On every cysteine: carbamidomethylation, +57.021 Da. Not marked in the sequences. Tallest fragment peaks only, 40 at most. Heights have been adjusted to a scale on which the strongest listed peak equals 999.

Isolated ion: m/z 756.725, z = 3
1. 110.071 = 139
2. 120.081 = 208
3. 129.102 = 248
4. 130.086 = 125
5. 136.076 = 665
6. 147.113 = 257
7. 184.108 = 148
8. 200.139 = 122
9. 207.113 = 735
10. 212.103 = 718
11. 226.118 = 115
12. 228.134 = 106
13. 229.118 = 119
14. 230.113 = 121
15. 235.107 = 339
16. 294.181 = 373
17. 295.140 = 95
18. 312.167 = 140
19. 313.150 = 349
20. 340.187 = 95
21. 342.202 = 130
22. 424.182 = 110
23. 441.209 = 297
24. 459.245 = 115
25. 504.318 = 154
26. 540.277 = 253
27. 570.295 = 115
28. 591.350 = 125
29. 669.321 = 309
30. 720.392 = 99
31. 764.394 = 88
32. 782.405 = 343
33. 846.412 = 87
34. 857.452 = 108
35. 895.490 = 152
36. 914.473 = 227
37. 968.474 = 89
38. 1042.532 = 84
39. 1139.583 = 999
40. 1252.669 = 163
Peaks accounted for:
110.07,imm H
120.08,imm F
129.10,y1-H2O
130.09,y1-NH3
136.08,imm Y
147.11,y1
184.11,internal-PN-CO
200.14,internal-QV-CO
207.11,a2
212.10,internal-PN
226.12,internal-PQ
228.13,internal-QV
229.12,internal-VE
230.11,internal-TQ
235.11,b2
294.18,y2
295.14,internal-PNT-H2O
313.15,internal-PNT
342.20,internal-VEI
441.21,internal-PNTQ
504.32,y4
540.28,internal-PNTQV
570.30,y10++
591.35,y5
669.32,internal-PNTQVE
720.39,y6
857.45,y7
914.47,y8
1042.53,y9
1139.58,y10
1252.67,y11
Best match: YAPNTQVEILPQGHESPIFK
Match confidence: 0.99
Modified residues: none | Elemental formula: C104H158N26O31 | Intensity explained: 87% | Species: Homo sapiens | Residues the ladder does not order: Y1-A2, P3-I9, P17-I18

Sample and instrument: Species of origin: Homo sapiens. Ions fragmented via HCD.